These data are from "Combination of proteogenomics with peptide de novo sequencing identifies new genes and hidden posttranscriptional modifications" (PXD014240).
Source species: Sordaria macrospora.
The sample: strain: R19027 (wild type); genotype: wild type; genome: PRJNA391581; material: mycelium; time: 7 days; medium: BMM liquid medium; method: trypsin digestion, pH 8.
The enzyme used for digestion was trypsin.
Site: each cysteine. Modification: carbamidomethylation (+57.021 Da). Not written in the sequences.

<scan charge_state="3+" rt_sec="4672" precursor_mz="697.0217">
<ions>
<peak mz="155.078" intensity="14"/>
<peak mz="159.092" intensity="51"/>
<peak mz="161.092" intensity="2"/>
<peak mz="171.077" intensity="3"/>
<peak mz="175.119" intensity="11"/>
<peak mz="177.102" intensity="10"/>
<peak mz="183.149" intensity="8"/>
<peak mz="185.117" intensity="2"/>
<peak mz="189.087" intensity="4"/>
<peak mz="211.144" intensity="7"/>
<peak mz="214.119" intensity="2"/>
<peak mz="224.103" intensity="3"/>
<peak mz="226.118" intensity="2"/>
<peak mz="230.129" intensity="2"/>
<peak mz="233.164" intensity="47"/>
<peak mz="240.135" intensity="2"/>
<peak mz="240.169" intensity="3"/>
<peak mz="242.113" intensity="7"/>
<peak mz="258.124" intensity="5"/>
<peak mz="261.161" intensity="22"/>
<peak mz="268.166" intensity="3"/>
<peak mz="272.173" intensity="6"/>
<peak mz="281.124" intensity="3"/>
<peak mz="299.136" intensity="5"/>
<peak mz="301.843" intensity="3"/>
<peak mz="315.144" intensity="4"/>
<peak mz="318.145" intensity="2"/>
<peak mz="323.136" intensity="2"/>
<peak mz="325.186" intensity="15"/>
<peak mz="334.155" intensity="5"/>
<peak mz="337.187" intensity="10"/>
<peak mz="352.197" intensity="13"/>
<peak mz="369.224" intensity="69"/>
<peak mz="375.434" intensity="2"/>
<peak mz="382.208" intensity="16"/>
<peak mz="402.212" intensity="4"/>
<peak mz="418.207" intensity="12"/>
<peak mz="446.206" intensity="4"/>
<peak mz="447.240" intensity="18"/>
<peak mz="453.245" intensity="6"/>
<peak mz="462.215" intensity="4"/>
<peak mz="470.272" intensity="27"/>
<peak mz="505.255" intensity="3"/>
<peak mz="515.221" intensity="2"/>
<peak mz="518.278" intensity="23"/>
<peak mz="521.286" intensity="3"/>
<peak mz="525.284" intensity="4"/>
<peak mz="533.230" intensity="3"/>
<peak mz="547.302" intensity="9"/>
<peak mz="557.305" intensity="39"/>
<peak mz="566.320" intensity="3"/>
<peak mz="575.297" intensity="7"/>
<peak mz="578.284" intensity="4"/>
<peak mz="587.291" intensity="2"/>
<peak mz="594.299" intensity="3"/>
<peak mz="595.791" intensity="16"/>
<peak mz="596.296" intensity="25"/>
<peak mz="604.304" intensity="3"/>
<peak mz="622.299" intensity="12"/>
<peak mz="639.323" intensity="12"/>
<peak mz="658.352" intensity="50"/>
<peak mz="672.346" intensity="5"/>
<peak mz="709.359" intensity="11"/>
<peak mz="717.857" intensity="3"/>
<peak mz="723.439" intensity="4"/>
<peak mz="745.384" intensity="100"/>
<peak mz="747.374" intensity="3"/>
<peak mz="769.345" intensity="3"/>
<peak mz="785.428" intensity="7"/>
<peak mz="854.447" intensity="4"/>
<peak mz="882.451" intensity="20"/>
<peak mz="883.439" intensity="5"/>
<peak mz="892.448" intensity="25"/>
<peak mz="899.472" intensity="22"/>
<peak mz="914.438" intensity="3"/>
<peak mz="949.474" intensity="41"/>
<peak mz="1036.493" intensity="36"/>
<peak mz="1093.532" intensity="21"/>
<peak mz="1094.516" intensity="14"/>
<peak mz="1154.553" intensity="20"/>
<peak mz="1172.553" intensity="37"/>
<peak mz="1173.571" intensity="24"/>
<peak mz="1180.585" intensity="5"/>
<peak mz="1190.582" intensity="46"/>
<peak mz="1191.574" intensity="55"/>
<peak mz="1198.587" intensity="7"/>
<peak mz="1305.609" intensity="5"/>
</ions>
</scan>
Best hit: IFWAGPLNPGSGFSTSTPPR
Confidence: near certain
Molecular formula: C97H141N25O27
Calculated mass: 2088.0429 Da
Precursor mass error: +0.2 ppm
Intensity explained: 77%
Cleavages seen: 18 of 19
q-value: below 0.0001
From protein: Rhamnogalacturonase A/B/Epimerase-like pectate lyase domain-containing protein (SMACR_09111, A0A8S8ZIC8)
Protein positions: 742-761
Organism: Sordaria macrospora
Neutral mass: 2088.043 Da
Residues whose order the peaks leave open: I1-F2
Fragment assignments:
159.092 → Imm-W
161.092 → internal ST-CO
171.077 → internal ST-H2O
175.119 → y1
183.149 → internal PL-CO
185.117 → y3 2+
189.087 → internal ST
211.144 → internal PL
224.103 → internal PGS-H2O
226.118 → internal AGP
230.129 → internal WA-CO
233.164 → a2
242.113 → internal PGS
258.124 → internal WA
261.161 → b2
268.166 → internal GPL
272.173 → y2
299.136 → internal PGSG
315.144 → internal WAG
325.186 → internal PLN
334.155 → internal FW
352.197 → y3-NH3
369.224 → y3
382.208 → internal GPLN
446.206 → internal PGSGF
447.240 → b3
453.245 → y4-NH3
462.215 → internal FWAG
470.272 → y4
518.278 → b4
547.302 → a5
557.305 → y5
575.297 → b5
587.291 → y12-NH3 2+
595.791 → y12 2+
658.352 → y6
672.346 → b6
709.359 → y14 2+
745.384 → y7
785.428 → b7
882.451 → b8-NH3
892.448 → y8
899.472 → b8
949.474 → y9
1036.493 → y10
1093.532 → y11
1172.553 → y12-H2O
1173.571 → y12-NH3
1180.585 → b12-NH3
1190.582 → y12